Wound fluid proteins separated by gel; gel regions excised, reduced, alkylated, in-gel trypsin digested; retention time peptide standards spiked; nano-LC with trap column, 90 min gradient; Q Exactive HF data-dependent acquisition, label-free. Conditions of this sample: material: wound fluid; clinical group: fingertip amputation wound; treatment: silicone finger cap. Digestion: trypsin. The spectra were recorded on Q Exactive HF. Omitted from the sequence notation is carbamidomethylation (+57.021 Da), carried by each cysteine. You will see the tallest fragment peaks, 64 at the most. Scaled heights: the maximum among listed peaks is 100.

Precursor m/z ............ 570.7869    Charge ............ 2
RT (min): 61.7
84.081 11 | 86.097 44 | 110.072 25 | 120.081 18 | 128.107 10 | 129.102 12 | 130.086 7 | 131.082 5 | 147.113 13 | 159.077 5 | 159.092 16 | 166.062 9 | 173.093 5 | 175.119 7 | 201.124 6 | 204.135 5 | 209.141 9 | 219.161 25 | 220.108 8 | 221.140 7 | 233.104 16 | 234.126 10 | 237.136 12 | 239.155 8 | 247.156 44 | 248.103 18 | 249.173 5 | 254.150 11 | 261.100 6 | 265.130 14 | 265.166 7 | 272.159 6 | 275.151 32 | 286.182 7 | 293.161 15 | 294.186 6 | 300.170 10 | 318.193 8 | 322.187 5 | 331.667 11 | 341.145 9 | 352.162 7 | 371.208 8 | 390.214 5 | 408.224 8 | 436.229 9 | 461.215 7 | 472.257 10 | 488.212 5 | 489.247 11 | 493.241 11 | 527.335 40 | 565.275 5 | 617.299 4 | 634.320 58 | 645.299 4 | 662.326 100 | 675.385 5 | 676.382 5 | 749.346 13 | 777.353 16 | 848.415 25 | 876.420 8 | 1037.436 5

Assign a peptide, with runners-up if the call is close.
[Acetyl]-LHVDPENFK [90%]

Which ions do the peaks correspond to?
{"y1": 147.113, "y3": 408.224, "y5": 634.320, "y6": 749.346, "y7": 848.415, "y8^2+": 493.241, "b2": 293.161, "y1-H2O": 129.102, "y1-NH3": 130.086, "y3-H2O": 390.214, "y5-NH3": 617.299, "b2-H2O": 275.151, "b4-H2O": 489.247, "a1": 128.107, "a2": 265.166, "int(PEN)": 341.145, "int(HVD)": 352.162, "int(PENF)": 488.212, "immonium K-NH3": 84.081, "immonium L/I": 86.097, "immonium H": 110.072, "immonium F": 120.081}

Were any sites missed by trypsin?
Zero.

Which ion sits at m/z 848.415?
The signal at m/z 848.415 corresponds to y7, namely the last 7 residues (VDPENFK), charge 1+.

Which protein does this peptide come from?
Hemoglobin subunit gamma-2 (HBG2, P69892), residues 97 to 105; number of other genes with the same peptide: 3.

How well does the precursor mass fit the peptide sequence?
The error is -1.6 ppm, given a calculated m/z of 570.7878.